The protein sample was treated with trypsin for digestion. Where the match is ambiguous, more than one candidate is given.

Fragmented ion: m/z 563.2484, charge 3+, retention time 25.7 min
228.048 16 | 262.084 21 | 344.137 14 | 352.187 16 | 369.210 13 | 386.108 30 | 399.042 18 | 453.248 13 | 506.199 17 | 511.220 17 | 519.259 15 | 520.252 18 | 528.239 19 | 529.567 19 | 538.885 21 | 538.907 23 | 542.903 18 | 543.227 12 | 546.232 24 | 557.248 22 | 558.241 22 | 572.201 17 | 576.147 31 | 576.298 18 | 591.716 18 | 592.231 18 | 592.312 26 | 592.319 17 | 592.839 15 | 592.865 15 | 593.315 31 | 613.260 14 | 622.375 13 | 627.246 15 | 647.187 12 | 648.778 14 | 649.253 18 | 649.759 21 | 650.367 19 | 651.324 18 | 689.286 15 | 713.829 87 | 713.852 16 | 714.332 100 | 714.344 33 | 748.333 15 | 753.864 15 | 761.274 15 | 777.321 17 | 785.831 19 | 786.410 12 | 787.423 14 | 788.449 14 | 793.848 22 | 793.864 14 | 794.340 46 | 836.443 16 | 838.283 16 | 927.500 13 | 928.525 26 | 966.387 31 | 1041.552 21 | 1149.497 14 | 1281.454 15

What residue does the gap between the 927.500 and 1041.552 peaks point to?
With a residue mass of 114.043, asparagine (N) matches the gap of 114.052.

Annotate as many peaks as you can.
262.084 b2 | 529.567 y13³⁺ | 557.248 precursor-H2O³⁺ | 576.147 b4 | 592.319 y11²⁺ | 647.187 b5 | 649.253 b11²⁺ | 649.759 b11²⁺ isotope | 713.829 y12²⁺ | 714.332 y12²⁺ isotope | 793.848 y13²⁺ | 927.500 y8 | 1041.552 y9

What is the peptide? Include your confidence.
TC(+57.02)Y(+79.97)AANPRPDALMK
Probability correct: 99%